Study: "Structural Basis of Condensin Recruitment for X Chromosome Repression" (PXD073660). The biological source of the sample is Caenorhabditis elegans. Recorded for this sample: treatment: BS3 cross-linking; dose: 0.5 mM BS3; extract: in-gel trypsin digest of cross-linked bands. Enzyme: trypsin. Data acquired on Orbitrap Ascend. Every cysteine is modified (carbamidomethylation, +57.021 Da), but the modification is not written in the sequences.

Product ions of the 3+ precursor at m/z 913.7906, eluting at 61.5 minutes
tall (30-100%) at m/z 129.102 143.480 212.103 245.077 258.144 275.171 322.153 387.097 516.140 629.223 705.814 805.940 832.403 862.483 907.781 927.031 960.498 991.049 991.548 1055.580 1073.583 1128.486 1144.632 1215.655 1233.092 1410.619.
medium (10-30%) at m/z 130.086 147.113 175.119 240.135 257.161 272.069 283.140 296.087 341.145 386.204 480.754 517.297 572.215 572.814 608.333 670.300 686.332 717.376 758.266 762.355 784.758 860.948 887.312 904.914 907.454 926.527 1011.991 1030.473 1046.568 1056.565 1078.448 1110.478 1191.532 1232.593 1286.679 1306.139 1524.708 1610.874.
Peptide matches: unassigned